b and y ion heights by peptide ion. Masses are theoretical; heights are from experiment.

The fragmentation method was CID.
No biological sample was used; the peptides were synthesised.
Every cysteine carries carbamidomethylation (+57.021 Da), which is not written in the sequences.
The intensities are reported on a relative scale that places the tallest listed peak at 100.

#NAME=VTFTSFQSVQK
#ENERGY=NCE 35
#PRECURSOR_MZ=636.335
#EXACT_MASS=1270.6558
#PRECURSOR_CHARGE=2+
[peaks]
201.123(9) [b2]
275.171(10) [y2]
295.169(1) [y5++]
348.192(3) [b3]
374.240(9) [y3]
412.219(1) [y7++]
449.239(17) [b4]
461.272(54) [y4]
536.271(100) [b5]
536.277(100) [y9++]
586.801(15) [y10++]
589.330(28) [y5]
683.340(9) [b6]
736.399(53) [y6]
811.398(29) [b7]
823.431(61) [y7]
898.430(5) [b8]
924.479(47) [y8]
997.499(7) [b9]
1071.547(60) [y9]
1125.557(18) [b10]
1172.595(3) [y10]
END

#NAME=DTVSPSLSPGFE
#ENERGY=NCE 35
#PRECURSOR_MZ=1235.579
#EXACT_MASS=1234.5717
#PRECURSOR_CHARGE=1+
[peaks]
352.150(1) [y3]
403.182(2) [b4]
449.203(43) [y4]
500.235(15) [b5]
536.235(46) [y5]
587.267(8) [b6]
649.319(5) [y6]
700.351(10) [b7]
736.351(1) [y7]
787.383(89) [b8]
833.404(100) [y8]
884.436(3) [b9]
920.436(65) [y9]
941.457(6) [b10]
1019.504(7) [y10]
1088.526(67) [b11]
1120.552(3) [y11]
END

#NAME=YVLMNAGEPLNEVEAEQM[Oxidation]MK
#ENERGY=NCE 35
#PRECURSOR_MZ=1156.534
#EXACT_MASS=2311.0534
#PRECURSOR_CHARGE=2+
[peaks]
376.223(1) [b3]
425.189(2) [y3]
507.264(1) [b4]
553.247(6) [y4]
621.307(2) [b5]
669.307(1) [y11++]
682.290(7) [y5]
692.344(4) [b6]
749.365(3) [b7]
753.327(14) [y6]
782.355(1) [y13++]
846.384(1) [y15++]
878.408(11) [b8]
882.370(16) [y7]
903.406(4) [y16++]
968.926(10) [y17++]
975.460(1) [b9]
981.438(9) [y8]
1025.468(19) [y18++]
1088.544(5) [b10]
1110.481(8) [y9]
1202.587(2) [b11]
1224.524(10) [y10]
1331.630(3) [b12]
1337.608(2) [y11]
1430.698(7) [b13]
1434.660(100) [y12]
1559.741(3) [b14]
1563.703(5) [y13]
1620.724(21) [y14]
1630.778(2) [b15]
1691.761(10) [y15]
1759.821(5) [b16]
1805.804(6) [y16]
1887.879(2) [b17]
1936.845(2) [y17]
END

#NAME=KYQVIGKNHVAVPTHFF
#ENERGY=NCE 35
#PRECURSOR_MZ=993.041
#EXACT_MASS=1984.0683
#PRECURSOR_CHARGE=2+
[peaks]
292.166(1) [b2]
313.155(2) [y2]
420.224(2) [b3]
450.214(14) [y3]
459.248(1) [y8++]
466.272(1) [b8++]
519.293(4) [b4]
551.261(3) [y4]
584.335(1) [b10++]
584.799(1) [y10++]
632.377(13) [b5]
648.314(100) [y5]
669.388(2) [b12++]
677.357(1) [y12++]
689.398(5) [b6]
717.914(1) [b13++]
747.382(19) [y6]
768.438(1) [b14++]
783.433(1) [y14++]
817.493(10) [b7]
818.420(20) [y7]
836.968(41) [b15++]
847.462(5) [y15++]
910.502(82) [b16++]
917.488(9) [y8]
928.994(27) [y16++]
931.536(5) [b8]
END

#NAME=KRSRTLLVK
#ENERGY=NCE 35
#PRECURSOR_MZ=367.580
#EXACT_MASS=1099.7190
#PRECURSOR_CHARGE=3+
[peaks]
143.105(1) [b2++]
147.113(16) [y1]
236.678(1) [y4++]
246.181(1) [y2]
264.672(3) [b4++]
285.203(4) [b2]
287.202(2) [y5++]
315.196(4) [b5++]
371.738(2) [b6++]
372.235(2) [b3]
408.769(4) [y7++]
428.280(23) [b7++]
477.814(100) [b8++]
486.819(31) [y8++]
528.336(1) [b4]
573.397(2) [y5]
742.468(1) [b6]
855.552(1) [b7]
END

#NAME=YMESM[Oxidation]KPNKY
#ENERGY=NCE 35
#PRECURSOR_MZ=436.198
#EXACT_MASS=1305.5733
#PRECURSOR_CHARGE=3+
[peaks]
155.592(1) [y2++]
182.081(1) [y1]
212.613(1) [y3++]
261.140(1) [y4++]
295.111(9) [b2]
310.176(1) [y2]
325.187(1) [y5++]
393.662(1) [b6++]
398.705(1) [y6++]
424.154(2) [b3]
424.219(2) [y3]
506.742(100) [y8++]
511.186(1) [b4]
521.272(4) [y4]
572.262(55) [y9++]
649.367(1) [y5]
658.221(1) [b5]
786.316(1) [b6]
796.402(1) [y6]
883.369(1) [b7]
883.434(1) [y7]
997.412(1) [b8]
1012.477(1) [y8]
END

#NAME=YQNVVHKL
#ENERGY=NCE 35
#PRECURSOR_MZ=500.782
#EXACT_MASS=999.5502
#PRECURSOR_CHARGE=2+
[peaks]
260.197(37) [y2]
292.129(61) [b2]
298.200(1) [y5++]
355.221(1) [y6++]
371.188(2) [b6++]
397.256(36) [y3]
406.172(12) [b3]
419.251(12) [y7++]
435.235(50) [b7++]
496.324(1) [y4]
505.241(4) [b4]
595.393(15) [y5]
604.309(8) [b5]
709.436(100) [y6]
741.368(35) [b6]
837.494(3) [y7]
869.463(3) [b7]
END